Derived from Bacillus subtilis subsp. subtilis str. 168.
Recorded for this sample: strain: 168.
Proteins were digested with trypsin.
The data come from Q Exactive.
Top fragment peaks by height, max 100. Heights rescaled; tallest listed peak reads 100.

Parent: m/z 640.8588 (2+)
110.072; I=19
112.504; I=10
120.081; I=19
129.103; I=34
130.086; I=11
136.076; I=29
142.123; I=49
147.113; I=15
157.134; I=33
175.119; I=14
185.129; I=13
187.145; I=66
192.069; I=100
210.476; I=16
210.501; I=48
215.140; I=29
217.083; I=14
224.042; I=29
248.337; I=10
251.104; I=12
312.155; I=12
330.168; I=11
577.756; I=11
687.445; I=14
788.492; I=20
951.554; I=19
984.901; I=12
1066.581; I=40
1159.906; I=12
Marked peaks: 147.113 = y(1) | 687.445 = y(6) | 788.492 = y(7) | 951.554 = y(8) | 1066.581 = y(9) | 215.140 = b(2) | 330.168 = b(3) | 129.103 = y(1)-18 | 130.086 = y(1)-17 | 312.155 = b(3)-18 | 187.145 = a(2) | 136.076 = Imm-Y
Hits:
1. ITDYTNSILIK, high, 99%
Modified residues: none
Elemental formula: C58H97N13O19
Bond coverage: 5 of 10
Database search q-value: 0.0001
Protein: DNA polymerase III PolC-type (polC, P13267)
Protein positions: 263-273
Neutral mass: 1279.703 Da
Stretches of unproven order: I1-T2, N6-I10